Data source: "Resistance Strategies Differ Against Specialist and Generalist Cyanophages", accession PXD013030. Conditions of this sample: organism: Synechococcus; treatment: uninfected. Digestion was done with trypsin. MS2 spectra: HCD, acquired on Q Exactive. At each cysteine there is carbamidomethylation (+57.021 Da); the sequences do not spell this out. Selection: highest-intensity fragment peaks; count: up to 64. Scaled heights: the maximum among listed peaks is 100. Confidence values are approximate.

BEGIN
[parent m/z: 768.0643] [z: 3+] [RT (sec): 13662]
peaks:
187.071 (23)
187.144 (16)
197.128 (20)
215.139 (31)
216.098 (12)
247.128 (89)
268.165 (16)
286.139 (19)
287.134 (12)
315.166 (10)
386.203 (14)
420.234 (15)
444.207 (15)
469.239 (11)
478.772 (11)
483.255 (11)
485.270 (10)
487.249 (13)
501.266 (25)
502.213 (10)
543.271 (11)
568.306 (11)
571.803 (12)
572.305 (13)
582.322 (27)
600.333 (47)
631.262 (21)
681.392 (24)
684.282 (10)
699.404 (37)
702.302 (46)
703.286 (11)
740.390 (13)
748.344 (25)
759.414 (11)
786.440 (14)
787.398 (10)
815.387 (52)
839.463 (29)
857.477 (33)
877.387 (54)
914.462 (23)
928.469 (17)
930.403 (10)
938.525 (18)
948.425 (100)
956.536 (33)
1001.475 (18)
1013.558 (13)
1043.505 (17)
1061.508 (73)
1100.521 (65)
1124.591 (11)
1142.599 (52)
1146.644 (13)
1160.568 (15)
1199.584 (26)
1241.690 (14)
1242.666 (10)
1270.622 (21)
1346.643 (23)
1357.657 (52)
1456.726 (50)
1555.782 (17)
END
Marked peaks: y_2 at 247.128; y_6 at 748.344; y_7 at 877.387; y_8 at 948.425; y_9 at 1061.508; y_10 at 1160.568; y_12 at 1346.643; b_2 at 215.139; b_5 at 501.266; b_6 at 600.333; b_7 at 699.404; b_8 at 786.440; b_9 at 857.477; b_10 at 956.536; b_11 at 1013.558; b_12 at 1142.599; y_9-H2O at 1043.505; b_2-H2O at 197.128; b_3-H2O at 268.165; b_5-H2O at 483.255; b_6-H2O at 582.322; b_7-H2O at 681.392; b_9-H2O at 839.463; b_10-H2O at 938.525; b_12-H2O at 1124.591; a_2 at 187.144; internal GE at 187.071; internal SQ at 216.098; internal VGE at 286.139; internal ASQ at 287.134; internal SQV at 315.166; internal ASQV at 386.203
Interpretation: LTASQVVSAVGEVLAERDTEID, 0.99
Modifications: none
Share of listed intensity explained: 59%
Termini: one end was not made by the enzyme